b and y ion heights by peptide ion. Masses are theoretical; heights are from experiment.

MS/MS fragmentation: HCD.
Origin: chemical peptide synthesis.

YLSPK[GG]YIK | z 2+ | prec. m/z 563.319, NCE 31
(147.11,9) y1
(260.20,2) y2
(277.15,31) b2
(364.19,7) b3
(381.73,10) y5++
(423.26,7) y3
(425.25,10) y6++
(665.40,9) y4
(703.38,15) b5
(762.45,51) y5
(849.48,100) y6
(962.57,13) y7
(979.52,2) b7

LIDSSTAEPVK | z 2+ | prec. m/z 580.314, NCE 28
(147.11,3) y1
(227.18,24) b2
(342.20,9) b3
(343.23,17) y3
(429.23,2) b4
(472.28,3) y4
(523.77,2) y10++
(543.31,4) y5
(644.36,7) y6
(731.39,10) y7
(818.43,16) y8
(933.45,100) y9
(1046.54,7) y10

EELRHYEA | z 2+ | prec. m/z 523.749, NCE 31
(219.10,8) y2
(259.09,15) b2
(333.17,17) b5++
(382.16,10) y3
(394.71,8) y6++
(414.70,29) b6++
(479.22,57) b7++
(528.28,25) b4
(665.34,100) b5
(675.32,19) y5
(788.40,31) y6
(828.40,24) b6
(917.45,14) y7

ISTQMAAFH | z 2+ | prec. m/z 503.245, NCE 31
(156.08,100) y1
(201.12,40) b2
(303.15,48) y2
(352.66,11) y6++
(374.18,37) y3
(403.19,15) y7++
(430.23,4) b4
(445.22,54) y4
(446.70,3) y8++
(561.27,2) b5
(576.26,89) y5
(704.32,25) y6
(805.37,51) y7
(892.40,70) y8